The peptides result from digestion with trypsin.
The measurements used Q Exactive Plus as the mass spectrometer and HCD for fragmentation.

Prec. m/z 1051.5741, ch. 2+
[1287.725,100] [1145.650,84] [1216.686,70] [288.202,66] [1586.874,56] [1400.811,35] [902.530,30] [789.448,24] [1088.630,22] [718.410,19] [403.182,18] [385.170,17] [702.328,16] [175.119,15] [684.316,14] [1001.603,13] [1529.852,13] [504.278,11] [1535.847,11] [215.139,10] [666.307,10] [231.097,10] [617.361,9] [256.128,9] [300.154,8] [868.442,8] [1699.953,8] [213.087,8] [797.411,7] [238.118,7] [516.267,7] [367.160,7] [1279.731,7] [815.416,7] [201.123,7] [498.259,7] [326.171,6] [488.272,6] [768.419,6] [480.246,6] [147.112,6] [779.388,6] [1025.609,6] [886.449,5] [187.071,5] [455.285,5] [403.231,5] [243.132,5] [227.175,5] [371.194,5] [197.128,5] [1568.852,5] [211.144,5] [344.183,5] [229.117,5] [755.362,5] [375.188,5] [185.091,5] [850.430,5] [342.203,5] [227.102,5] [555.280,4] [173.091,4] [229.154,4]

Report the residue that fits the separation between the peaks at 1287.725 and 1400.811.
Observed 113.086, residue mass 113.084, matched to leucine or isoleucine (L/I).

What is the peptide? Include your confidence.
- ATTQ(deam)IGEIAAGSVLATITDIR | confident, 99%

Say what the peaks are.
y1 175.119
y2 288.202
y3 403.231
y4 504.278
y5 617.361
y6 718.410
y7 789.448
y8 902.530
y9 1001.603
y10 1088.630
y11 1145.650
y12 1216.686
y13 1287.725
y14 1400.811
y15 1529.852
y16 1586.874
y17 1699.953
b2 173.091
b4 403.182
b5 516.267
b7 702.328
b8 815.416
b9 886.449
y16-18 1568.852
b3-18 256.128
b4-18 385.170
b5-18 498.259
b6-18 555.280
b7-18 684.316
b8-18 797.411
b9-18 868.442
a4 375.188
a5 488.272
int. GE 187.071
int. TI-18 197.128
int. DI-28 201.123
int. TQ(deam)-18 213.087
int. TI 215.139
int. DI 229.117
int. TQ(deam) 231.097
int. Q(deam)I 243.132
int. Q(deam)IG 300.154
int. TQ(deam)I-18 326.171
int. TQ(deam)I 344.183
int. GEIA 371.194

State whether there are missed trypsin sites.
None.

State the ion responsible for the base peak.
You are looking at y13 at m/z 1287.725, which corresponds to the last 13 residues (AAGSVLATITDIR), charge 1+.

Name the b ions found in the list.
b2, b4, b5, b7, b8 and b9.

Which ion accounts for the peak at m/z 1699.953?
At m/z 1699.953: y17, corresponding to the last 17 residues (IGEIAAGSVLATITDIR), charge 1+.